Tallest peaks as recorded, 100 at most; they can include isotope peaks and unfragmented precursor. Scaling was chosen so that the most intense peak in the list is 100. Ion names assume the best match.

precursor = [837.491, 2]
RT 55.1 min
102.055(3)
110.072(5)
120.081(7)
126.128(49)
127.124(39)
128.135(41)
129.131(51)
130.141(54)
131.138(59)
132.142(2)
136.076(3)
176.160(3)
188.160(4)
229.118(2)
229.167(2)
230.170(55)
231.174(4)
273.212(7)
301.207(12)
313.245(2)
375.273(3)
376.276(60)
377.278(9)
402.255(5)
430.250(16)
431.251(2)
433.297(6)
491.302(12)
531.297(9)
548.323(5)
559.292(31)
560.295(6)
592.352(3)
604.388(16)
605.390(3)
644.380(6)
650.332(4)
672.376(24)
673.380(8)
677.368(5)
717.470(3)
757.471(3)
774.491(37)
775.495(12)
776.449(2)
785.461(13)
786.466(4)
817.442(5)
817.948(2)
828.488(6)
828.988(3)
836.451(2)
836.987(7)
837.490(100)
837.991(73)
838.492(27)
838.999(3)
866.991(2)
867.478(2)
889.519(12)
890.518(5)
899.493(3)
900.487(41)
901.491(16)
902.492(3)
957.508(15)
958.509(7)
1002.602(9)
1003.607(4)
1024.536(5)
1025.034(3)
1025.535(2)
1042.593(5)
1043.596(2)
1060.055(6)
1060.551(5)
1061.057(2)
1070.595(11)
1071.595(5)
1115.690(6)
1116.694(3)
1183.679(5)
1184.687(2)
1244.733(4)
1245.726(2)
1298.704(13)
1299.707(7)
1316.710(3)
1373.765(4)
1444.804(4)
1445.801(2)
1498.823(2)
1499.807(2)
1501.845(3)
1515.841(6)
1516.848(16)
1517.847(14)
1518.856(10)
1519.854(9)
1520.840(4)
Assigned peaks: 102.06: imm. E | 126.13: tag reporter | 127.12: tag reporter | 128.14: tag reporter | 129.13: tag reporter | 130.14: tag reporter | 131.14: tag reporter | 132.14: tag reporter M+1 | 229.12: int. LD | 230.17: cleaved tag | 231.17: cleaved tag M+1 | 273.21: a1 | 301.21: b1 | 376.28: y1 | 377.28: y1 M+1 | 402.26: a2 | 430.25: b2 | 431.25: b2 M+1 | 491.30: y2 | 531.30: a3 | 559.29: b3 | 560.30: b3 M+1 | 604.39: y3 | 605.39: y3 M+1 | 644.38: a4 | 672.38: b4 | 673.38: b4 M+1 | 717.47: y4 | 757.47: y5-17 | 774.49: y5 | 775.50: y5 M+1 | 785.46: b5 | 786.47: b5 M+1 | 828.49: prec-18^2 | 828.99: prec-18^2 M+1 | 837.49: prec^2 | 837.99: prec^2 M+1 | 838.49: prec^2 M+2 | 839.00: prec^2 M+3 | 889.52: y6 | 890.52: y6 M+1 | 900.49: b6 | 901.49: b6 M+1 | 902.49: b6 M+2 | 957.51: b7 | 958.51: b7 M+1 | 1002.60: y7 | 1003.61: y7 M+1 | 1042.59: a8 | 1043.60: a8 M+1 | 1070.60: b8 | 1071.60: b8 M+1 | 1115.69: y8 | 1116.69: y8 M+1 | 1183.68: b9 | 1184.69: b9 M+1 | 1244.73: y9 | 1245.73: y9 M+1 | 1298.70: b10 | 1299.71: b10 M+1 | 1373.77: y10
Putative peptide: (+229.16)-AEELLDGILDK(+229.16) [very high, 99%]
Modifications: a TMT 6/10/11-plex tag on the N-terminus and a TMT 6/10/11-plex tag on K11
Molecular formula: C69[13C]8H130N14[15N]2O24
Theoretical neutral mass: 1672.9653 Da
Backbone bonds with an ion: 10 of 10
Order not shown by the fragments: none

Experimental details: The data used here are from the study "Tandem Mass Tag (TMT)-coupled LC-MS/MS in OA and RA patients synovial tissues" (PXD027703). In terms of species, the sample is from Homo sapiens. Quantitative proteomics comparing synovial tissue from rheumatoid arthritis and osteoarthritis patients undergoing joint replacement. Patient samples were pooled into three groups per disease, TMT-labelled, combined into one multiplex and fractionated by high pH reversed phase; each run is one fraction of the mixed sample. Sample conditions: run type: fraction series; material: synovial tissue; mixed groups: rheumatoid arthritis pools and osteoarthritis pools; extract: high pH reversed-phase peptide fraction. Enzyme used for proteolysis: trypsin. The fragmentation method was HCD, and the measurements were made on Q Exactive.